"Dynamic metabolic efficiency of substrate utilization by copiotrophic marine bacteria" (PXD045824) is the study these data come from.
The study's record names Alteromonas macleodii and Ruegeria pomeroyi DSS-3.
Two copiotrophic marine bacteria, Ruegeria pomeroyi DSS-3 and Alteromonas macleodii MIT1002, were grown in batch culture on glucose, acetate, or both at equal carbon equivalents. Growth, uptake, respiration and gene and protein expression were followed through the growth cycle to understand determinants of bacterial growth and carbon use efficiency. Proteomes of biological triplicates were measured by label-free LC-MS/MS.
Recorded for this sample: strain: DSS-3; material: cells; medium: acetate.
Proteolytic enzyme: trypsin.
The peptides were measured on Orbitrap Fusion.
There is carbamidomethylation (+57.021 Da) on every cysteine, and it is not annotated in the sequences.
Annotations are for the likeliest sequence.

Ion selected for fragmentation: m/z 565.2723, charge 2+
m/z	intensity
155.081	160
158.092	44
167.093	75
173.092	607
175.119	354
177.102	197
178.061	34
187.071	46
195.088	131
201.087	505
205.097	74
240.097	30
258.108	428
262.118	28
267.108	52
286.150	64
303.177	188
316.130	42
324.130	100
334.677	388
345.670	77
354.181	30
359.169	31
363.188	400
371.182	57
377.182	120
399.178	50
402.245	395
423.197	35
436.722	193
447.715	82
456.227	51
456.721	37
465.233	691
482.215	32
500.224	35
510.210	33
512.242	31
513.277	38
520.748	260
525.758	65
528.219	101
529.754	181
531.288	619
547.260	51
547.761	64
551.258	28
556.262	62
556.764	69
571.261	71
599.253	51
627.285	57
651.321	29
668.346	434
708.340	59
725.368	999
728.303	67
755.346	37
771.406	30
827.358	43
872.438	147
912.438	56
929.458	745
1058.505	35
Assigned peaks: y1-NH3 = 158.092, int(GH-CO) = 167.093, a2 = 173.092, y1 = 175.119, int(GF-CO) = 177.102, int(EG) = 187.071, int(GH) = 195.088, b2 = 201.087, int(GF) = 205.097, b3-H2O = 240.097, b3 = 258.108, int(GFG) = 262.118, int(HE) = 267.108, y2-NH3 = 286.150, y2 = 303.177, int(GHE) = 324.130, y5^2 = 334.677, y6-H2O^2 = 354.181, y6^2 = 363.188, int(GFGH) = 399.178, y3 = 402.245, int(GHEV) = 423.197, y7^2 = 436.722, y8-H2O^2 = 456.227, y8-NH3^2 = 456.721, y8^2 = 465.233, y4-H2O = 513.277, y9-H2O^2 = 520.748, y9^2 = 529.754, y4 = 531.288, precursor-H2O^2 = 556.262, precursor-NH3^2 = 556.764, a6 = 571.261, b6 = 599.253, y5-NH3 = 651.321, y5 = 668.346, y6-NH3 = 708.340, y6 = 725.368, b7 = 728.303, y7 = 872.438, y8-NH3 = 912.438, y8 = 929.458, y9 = 1058.505
Sequences that fit:
  AEGFGHEVQR	99%
Precursor error: -1.0 ppm | Intensity explained: 88% | Cleavages seen: 9 of 9 | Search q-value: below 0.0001 | Source protein: Glutamyl-tRNA(Gln) amidotransferase subunit A (gatA, Q5LP80) | Taxon: Ruegeria pomeroyi | Measured neutral mass: 1128.530 Da | Order not shown by the fragments: none